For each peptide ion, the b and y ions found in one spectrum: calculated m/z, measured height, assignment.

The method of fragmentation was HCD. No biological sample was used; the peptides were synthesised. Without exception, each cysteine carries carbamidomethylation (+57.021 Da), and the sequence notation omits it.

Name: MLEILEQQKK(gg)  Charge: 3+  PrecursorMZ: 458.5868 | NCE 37
#1 245.132 ... 100 [b2]
#2 389.251 ... 87 [y2]
#3 374.174 ... 83 [b3]
#4 774.410 ... 51 [y5]
#5 261.156 ... 50 [y1]
#6 887.495 ... 47 [y6]
#7 645.368 ... 25 [y4]
#8 517.309 ... 22 [y3]
#9 487.258 ... 21 [b4]
#10 444.251 ... 8 [y6^2+]
#11 1000.579 ... 4 [y7]

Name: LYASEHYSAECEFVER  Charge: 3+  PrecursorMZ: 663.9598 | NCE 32
#1 1126.483 ... 100 [y9]
#2 857.362 ... 79 [y14^2+]
#3 1289.547 ... 79 [y10]
#4 713.806 ... 56 [y11^2+]
#5 839.372 ... 48 [y6]
#6 550.298 ... 44 [y4]
#7 938.894 ... 42 [y15^2+]
#8 1039.451 ... 34 [y8]
#9 968.414 ... 31 [y7]
#10 277.155 ... 29 [b2]
#11 679.341 ... 29 [y5]
#12 175.119 ... 26 [y1]
#13 403.230 ... 19 [y3]
#14 821.844 ... 18 [y13^2+]
#15 304.162 ... 15 [y2]
#16 1426.606 ... 11 [y11]
#17 1151.500 ... 9 [b10]
#18 701.325 ... 7 [b6]
#19 778.328 ... 7 [y12^2+]
#20 864.389 ... 6 [b7]
#21 951.421 ... 6 [b8]
#22 1022.458 ... 6 [b9]
#23 348.192 ... 4 [b3]
#24 420.189 ... 2 [y6^2+]

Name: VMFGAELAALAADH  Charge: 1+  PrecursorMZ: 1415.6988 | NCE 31
#1 890.444 ... 100 [b9]
#2 597.299 ... 75 [y6]
#3 156.077 ... 72 [y1]
#4 413.178 ... 71 [y4]
#5 668.336 ... 71 [y7]
#6 526.262 ... 68 [y5]
#7 271.104 ... 60 [y2]
#8 748.370 ... 59 [b7]
#9 819.407 ... 54 [b8]
#10 781.420 ... 47 [y8]
#11 1003.528 ... 43 [b10]
#12 635.286 ... 34 [b6]

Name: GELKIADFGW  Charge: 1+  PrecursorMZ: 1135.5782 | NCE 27
#1 541.334 ... 100 [b5]
#2 874.467 ... 76 [b8]
#3 727.398 ... 71 [b7]
#4 612.372 ... 51 [b6]
#5 428.250 ... 37 [b4]
#6 931.488 ... 33 [b9]
#7 949.514 ... 31 [y8]
#8 300.155 ... 23 [b3]
#9 836.430 ... 21 [y7]
#10 708.335 ... 13 [y6]
#11 187.071 ... 5 [b2]
#12 409.187 ... 5 [y3]
#13 524.214 ... 3 [y4]
#14 205.097 ... 2 [y1]
#15 262.119 ... 2 [y2]

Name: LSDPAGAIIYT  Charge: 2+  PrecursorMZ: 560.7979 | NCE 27
#1 283.129 ... 100 [y2]
#2 725.383 ... 100 [b8]
#3 838.467 ... 78 [b9]
#4 612.299 ... 49 [b7]
#5 120.066 ... 37 [y1]
#6 1001.530 ... 12 [b10]
#7 201.123 ... 10 [b2]
#8 316.150 ... 9 [b3]
#9 484.240 ... 5 [b5]
#10 509.297 ... 4 [y4]
#11 805.445 ... 4 [y8]
#12 396.213 ... 3 [y3]

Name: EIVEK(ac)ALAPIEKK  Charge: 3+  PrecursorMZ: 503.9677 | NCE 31
#1 614.387 ... 100 [y5]
#2 634.385 ... 55 [y11^2+]
#3 307.697 ... 49 [y5^2+]
#4 685.424 ... 47 [y6]
#5 869.545 ... 46 [y8]
#6 520.329 ... 43 [y9^2+]
#7 584.850 ... 41 [y10^2+]
#8 798.508 ... 32 [y7]
#9 275.208 ... 19 [y2]
#10 404.250 ... 12 [y3]
#11 712.388 ... 12 [b6]
#12 343.216 ... 11 [y6^2+]
#13 517.334 ... 10 [y4]
#14 1039.651 ... 10 [y9]
#15 243.134 ... 9 [b2]
#16 147.113 ... 8 [y1]
#17 435.276 ... 8 [y8^2+]
#18 641.350 ... 5 [b5]
#19 321.179 ... 2 [b5^2+]
#20 399.758 ... 2 [y7^2+]
#21 413.239 ... 2 [b7^2+]
#22 825.472 ... 1 [b7]

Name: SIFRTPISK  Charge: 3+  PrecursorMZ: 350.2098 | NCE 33
#1 234.145 ... 100 [y2]
#2 147.113 ... 62 [y1]
#3 424.753 ... 51 [y7^2+]
#4 702.393 ... 25 [b6]
#5 201.123 ... 18 [b2]
#6 444.282 ... 10 [y4]
#7 701.430 ... 9 [y6]
#8 347.229 ... 8 [y3]
#9 351.219 ... 6 [y6^2+]
#10 504.293 ... 5 [b4]
#11 545.329 ... 5 [y5]
#12 605.341 ... 5 [b5]
#13 848.499 ... 5 [y7]
#14 351.700 ... 4 [b6^2+]
#15 481.295 ... 4 [y8^2+]
#16 222.644 ... 2 [y4^2+]
#17 815.477 ... 2 [b7]